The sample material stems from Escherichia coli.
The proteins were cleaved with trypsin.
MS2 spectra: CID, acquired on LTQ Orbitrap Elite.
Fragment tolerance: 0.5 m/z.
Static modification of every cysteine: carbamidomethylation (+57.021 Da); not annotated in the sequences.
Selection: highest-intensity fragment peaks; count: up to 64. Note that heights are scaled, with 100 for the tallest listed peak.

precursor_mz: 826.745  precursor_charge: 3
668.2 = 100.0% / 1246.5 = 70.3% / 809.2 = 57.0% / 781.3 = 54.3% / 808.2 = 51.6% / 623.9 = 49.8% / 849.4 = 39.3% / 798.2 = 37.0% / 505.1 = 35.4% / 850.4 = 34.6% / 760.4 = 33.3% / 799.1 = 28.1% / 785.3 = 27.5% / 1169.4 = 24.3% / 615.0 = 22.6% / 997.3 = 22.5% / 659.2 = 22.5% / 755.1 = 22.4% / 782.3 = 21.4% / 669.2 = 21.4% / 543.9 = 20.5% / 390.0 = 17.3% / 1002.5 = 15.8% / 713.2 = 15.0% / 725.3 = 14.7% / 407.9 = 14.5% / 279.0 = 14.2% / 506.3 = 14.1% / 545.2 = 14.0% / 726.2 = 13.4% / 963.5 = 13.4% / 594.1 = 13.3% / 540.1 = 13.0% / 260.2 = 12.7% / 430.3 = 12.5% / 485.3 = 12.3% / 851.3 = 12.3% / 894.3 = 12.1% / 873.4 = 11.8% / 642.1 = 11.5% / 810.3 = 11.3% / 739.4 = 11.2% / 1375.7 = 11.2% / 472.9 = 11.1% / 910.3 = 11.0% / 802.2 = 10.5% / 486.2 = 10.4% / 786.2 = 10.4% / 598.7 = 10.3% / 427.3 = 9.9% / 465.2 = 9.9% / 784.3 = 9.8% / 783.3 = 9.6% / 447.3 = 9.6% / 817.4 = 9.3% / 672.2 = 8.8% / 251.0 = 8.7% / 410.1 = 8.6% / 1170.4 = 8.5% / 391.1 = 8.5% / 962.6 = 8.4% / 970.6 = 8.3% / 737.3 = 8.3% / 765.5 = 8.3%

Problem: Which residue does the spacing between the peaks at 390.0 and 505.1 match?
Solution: Observed difference: 115.1. Matching residue: aspartate (D). Residue mass: 115.0.

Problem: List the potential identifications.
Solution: LNAQLAQAEEKLGDSELYDQSR (0.99)

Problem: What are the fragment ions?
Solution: {"y3+": 390.0, "y4+": 505.1, "y5+": 668.2, "y6+": 781.3, "y7+": 910.3, "y8+": 997.3, "y10+": 1169.4, "b5+": 540.1, "b7+": 739.4, "b11++": 598.7, "b15++": 785.3, "b16++": 849.4, "b4-NH3+": 410.1, "y4+ isotope": 506.3, "y5+ isotope": 669.2, "y6+ isotope": 782.3, "y10+ isotope": 1170.4}

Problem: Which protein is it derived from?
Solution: Probable ATP-binding protein YheS (yheS, P63390), residues 574 to 595.

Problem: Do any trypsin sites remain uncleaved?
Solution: Yes; the enzyme missed 1, after K11.

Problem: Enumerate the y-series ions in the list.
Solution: y3, y4, y5, y6, y7, y8 and y10.